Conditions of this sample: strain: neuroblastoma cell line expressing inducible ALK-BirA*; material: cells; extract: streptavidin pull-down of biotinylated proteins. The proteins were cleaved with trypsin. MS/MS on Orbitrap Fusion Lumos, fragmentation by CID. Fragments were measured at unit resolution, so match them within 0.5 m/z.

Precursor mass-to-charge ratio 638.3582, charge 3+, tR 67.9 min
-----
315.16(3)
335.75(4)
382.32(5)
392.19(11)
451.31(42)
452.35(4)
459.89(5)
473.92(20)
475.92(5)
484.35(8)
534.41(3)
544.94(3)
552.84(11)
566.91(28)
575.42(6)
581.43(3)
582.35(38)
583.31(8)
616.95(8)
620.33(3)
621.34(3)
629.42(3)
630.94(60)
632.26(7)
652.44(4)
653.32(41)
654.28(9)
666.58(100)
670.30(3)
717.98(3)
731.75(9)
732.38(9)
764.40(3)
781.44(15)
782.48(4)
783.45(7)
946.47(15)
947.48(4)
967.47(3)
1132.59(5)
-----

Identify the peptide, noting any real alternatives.
(+304.21)-LHDLYWQAMK(+304.21), 0.99

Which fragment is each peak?
451.31 is y1 +K(+304.21), 582.35 is y2 +M, 653.32 is y3 +A, 781.44 is y4 +Q, 967.47 is y5 +W, 484.35 is y5++, 670.30 is b3 +(+304.21)-LHD, 335.75 is b3++, 783.45 is b4 +L, 392.19 is b4++, 946.47 is b5 +Y, 473.92 is b5++, 1132.59 is b6 +W, 566.91 is b6++, 630.94 is b7++ +Q, 666.58 is b8++ +A, 731.75 is b9++ +M, 764.40 is y4-NH3, 652.44 is b3-H2O, 452.35 is y1 13C, 583.31 is y2 13C, 654.28 is y3 13C, 782.48 is y4 13C, 947.48 is b5 13C

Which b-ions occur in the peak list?
b3, b4, b5, b6, b7, b8 and b9.

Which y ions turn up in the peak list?
y1, y2, y3, y4 and y5.

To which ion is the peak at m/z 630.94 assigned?
The peak at m/z 630.94 is b7++: the first 7 residues (LHDLYWQ), charge 2+.

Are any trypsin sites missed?
Missed sites: 0.